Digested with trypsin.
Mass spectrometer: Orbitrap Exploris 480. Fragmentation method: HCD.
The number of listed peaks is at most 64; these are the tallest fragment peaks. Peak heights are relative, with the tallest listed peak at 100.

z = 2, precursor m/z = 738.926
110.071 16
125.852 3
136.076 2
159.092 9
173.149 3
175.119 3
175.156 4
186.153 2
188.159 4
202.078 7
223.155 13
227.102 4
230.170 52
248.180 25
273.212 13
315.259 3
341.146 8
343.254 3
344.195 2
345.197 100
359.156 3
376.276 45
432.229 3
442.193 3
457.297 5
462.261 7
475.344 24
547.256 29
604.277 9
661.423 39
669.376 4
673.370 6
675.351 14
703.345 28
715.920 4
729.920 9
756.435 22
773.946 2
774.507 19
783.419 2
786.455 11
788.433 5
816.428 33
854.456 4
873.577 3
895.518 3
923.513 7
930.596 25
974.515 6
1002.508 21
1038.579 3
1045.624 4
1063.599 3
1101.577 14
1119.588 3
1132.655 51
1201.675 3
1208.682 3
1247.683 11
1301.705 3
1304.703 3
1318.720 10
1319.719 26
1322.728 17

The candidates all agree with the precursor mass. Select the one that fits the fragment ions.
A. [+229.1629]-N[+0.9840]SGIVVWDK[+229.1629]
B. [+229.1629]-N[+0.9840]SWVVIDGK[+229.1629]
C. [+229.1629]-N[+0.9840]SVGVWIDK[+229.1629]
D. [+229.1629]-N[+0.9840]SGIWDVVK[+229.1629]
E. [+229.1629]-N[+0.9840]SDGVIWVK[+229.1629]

Answer: E

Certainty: firm, 99%
Marked peaks:
376.276 → y1
475.344 → y2
661.423 → y3
774.507 → y4
873.577 → y5
930.596 → y6
1045.624 → y7
1132.655 → y8
345.197 → b1
432.229 → b2
547.256 → b3
604.277 → b4
703.345 → b5
816.428 → b6
1002.508 → b7
1101.577 → b8
675.351 → a5
788.433 → a6
974.515 → a7
729.920 → prec-H2O 2+
359.156 → int SDGV
159.092 → imm. W
230.170 → intact tag